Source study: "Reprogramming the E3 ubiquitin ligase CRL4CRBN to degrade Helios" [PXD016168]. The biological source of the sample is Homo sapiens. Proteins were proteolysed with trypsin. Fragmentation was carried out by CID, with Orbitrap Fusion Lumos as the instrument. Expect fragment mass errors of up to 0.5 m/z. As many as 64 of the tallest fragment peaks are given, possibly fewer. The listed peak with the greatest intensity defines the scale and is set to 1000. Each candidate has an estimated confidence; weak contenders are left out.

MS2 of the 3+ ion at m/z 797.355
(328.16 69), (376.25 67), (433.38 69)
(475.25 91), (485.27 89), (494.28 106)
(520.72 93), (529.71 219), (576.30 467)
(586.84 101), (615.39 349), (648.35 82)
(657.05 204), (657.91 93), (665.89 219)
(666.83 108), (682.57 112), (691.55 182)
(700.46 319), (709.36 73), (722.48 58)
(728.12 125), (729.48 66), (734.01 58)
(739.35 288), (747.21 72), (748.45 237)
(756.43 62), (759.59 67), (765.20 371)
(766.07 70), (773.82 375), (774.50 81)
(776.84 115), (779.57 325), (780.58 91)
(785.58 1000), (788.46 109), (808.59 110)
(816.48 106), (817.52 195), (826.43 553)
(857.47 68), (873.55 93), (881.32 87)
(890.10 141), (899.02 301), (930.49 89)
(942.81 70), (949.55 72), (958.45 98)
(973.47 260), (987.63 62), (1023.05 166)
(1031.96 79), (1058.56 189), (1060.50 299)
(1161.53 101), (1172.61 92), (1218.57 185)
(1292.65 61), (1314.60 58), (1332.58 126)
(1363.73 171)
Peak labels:
| m/z | ion |
|---|---|
| 328.16 | y3 |
| 475.25 | y4 |
| 494.28 | b11(2+) |
| 529.71 | b12(2+) |
| 576.30 | y5 |
| 586.84 | b13(2+) |
| 615.39 | b5 or b14(2+) |
| 657.05 | b15-H2O(2+) |
| 665.89 | b15(2+) |
| 700.46 | b16-H2O(2+) |
| 709.36 | b16(2+) |
| 729.48 | b7 |
| 739.35 | y6 |
| 759.59 | y15(2+) |
| 773.82 | b17-H2O(2+) |
| 816.48 | b8 |
| 817.52 | b18-H2O(2+) |
| 826.43 | y7 |
| 873.55 | b9 |
| 899.02 | b19-H2O(2+) |
| 930.49 | b10 |
| 949.55 | b20-H2O(2+) |
| 958.45 | b20(2+) |
| 973.47 | y8 |
| 987.63 | b11 |
| 1023.05 | b21-H2O(2+) |
| 1031.96 | b21(2+) |
| 1058.56 | b12 |
| 1060.50 | y9 |
| 1161.53 | y10 |
| 1172.61 | b13 |
| 1218.57 | y11 |
| 1314.60 | y12-H2O |
| 1332.58 | y12 |
Sequences that fit:
1) (tmt)-GSGPSGGSGGGANGTSFSYTFHGD (confident, 99%)
Chemical formula: C98[13C]4H145N28[15N]O38 | Bond coverage: 15 of 23 | Cleavage: one end was not made by the enzyme | Residues the ladder does not order: G1-G7, H22-D24